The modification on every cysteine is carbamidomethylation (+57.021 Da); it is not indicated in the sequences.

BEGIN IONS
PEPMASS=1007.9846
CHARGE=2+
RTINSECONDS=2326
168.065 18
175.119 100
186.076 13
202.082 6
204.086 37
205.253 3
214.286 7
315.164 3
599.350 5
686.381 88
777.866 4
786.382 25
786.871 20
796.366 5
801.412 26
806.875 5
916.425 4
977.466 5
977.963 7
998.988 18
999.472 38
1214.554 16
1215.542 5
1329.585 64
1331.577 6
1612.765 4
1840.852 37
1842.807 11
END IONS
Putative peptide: SNLEGTGHFRDDSPVLDR
How sure: 99%
Mods: none
Precursor mass error: +2.1 ppm
Matched intensity: 76%
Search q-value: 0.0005
Organism: Dreissena polymorpha
Order taken from the database: S1-N2, G5-H8, F9-R10, P14-V15, L16-D17
Annotation: 175.119 y1 | 202.082 b2 | 315.164 b3 | 599.350 y5 | 686.381 y6 | 777.866 y14-NH3^2 | 786.382 y14^2 | 796.366 b8 | 801.412 y7 | 806.875 b15^2 | 916.425 y8 | 998.988 precursor-H2O^2 | 999.472 precursor-NH3^2 | 1214.554 b11 | 1329.585 b12 | 1840.852 b17

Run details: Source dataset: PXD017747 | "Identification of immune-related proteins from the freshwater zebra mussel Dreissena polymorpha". Organism(s): Dreissena polymorpha. enzyme=trypsin. Which instrument? Q Exactive HF.